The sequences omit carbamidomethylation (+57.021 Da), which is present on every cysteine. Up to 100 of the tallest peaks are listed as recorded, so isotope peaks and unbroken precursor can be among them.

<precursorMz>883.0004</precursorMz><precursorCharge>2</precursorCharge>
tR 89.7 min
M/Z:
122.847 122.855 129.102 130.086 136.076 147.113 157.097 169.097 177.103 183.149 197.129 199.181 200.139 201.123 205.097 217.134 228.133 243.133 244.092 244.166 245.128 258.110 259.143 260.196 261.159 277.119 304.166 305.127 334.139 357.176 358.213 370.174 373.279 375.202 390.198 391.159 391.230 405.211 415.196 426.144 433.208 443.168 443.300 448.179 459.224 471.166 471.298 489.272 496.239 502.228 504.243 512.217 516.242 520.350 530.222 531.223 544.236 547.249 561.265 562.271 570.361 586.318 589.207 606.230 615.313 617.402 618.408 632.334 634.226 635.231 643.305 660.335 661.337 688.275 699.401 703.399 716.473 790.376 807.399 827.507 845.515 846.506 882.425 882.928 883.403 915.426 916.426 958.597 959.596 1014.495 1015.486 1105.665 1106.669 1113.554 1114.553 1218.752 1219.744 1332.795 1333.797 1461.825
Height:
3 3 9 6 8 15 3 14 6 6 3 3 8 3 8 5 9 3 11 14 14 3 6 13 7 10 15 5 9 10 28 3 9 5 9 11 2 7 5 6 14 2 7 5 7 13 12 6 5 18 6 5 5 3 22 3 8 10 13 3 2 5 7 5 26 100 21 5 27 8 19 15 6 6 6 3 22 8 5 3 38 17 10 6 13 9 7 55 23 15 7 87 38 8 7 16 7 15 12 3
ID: VGFENLFIEVPFLIK
Conf.: 99%
PTMs: none
Calculated mass: 1763.9862 Da
Source protein: Eukaryotic translation initiation factor 3 subunit H (PSYICH_LOCUS9607, A0A9P0GB65)
Location: 184-198
Measured neutral mass: 1763.986 Da
Order not fixed by the main ion series: V1-G2
Identified fragments: y5 = 617.402; y9 = 1105.665; y8 = 958.597; y7 = 845.515; y9 M+1 = 1106.669; internal PFL = 358.213; y8 M+1 = 959.596; b5-NH3 = 530.222; y6 = 716.473; y5 M+1 = 618.408; b6-NH3 = 643.305; y10 = 1218.752; y11 = 1332.795; b6 = 660.335; b3 = 304.166; y1 = 147.113; internal PF = 245.128; b4 = 433.208; y2 = 260.196; y11 M+1 = 1333.797; internal PFLI = 471.298; internal EN = 244.092; internal FEN = 391.159; internal FE = 277.119; internal ENL = 357.176; b5 = 547.249; internal GFE = 334.139; internal NL = 228.133; a2 = 129.102; y3 = 373.279; b7-NH3 = 790.376; internal NL-CO = 200.139; internal GF = 205.097; a4 = 405.211; internal LF = 261.159; internal FENL = 504.243; internal GF-CO = 177.103; y1-NH3 = 130.086; internal FIEV = 489.272; b6 M+1 = 661.337; internal NLF = 375.202; internal PF-CO = 217.134; b4-H2O = 415.196; b7 = 807.399; b5-NH3 M+1 = 531.223; y12 = 1461.825; internal IE = 243.133; y7-H2O = 827.507; y4 = 520.350; internal VP = 197.129; b2 = 157.097

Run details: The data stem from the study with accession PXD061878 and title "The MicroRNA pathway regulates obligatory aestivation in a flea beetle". Sample from Psylliodes chrysocephalus. Sample conditions: material: whole body, adult females (pool of 4). Protein digestion was performed with trypsin. Acquired on Q Exactive with HCD.